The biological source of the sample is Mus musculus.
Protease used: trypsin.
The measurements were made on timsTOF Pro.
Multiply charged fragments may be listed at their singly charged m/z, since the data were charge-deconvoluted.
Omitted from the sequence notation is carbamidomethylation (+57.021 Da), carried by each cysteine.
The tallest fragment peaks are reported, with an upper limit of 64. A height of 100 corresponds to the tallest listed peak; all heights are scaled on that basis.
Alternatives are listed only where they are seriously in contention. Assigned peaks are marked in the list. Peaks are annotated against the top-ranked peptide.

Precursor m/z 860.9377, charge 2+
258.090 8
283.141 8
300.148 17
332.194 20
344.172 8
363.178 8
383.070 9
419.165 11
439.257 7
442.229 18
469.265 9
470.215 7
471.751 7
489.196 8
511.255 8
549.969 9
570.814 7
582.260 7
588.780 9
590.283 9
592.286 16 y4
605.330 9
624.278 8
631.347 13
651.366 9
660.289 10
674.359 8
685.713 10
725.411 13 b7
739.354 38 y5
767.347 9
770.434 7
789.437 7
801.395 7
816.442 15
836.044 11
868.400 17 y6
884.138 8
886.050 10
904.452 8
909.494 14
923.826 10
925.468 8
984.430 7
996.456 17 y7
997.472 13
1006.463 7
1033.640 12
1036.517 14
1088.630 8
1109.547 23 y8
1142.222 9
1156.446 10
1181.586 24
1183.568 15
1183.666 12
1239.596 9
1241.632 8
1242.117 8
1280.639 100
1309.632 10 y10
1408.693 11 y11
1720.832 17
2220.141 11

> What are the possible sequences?
VNVVEALQEFWQMK
Estimated confidence: 0.99

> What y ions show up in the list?
y4, y5, y6, y7, y8, y10 and y11.

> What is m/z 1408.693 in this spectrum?
m/z: 1408.693 | Ion: y11 | Description: the last 11 residues (VEALQEFWQMK), charge 1+

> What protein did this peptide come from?
LIX1-like protein (Lix1l, Q8BQ89), residues 98 to 111.

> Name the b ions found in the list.
b7.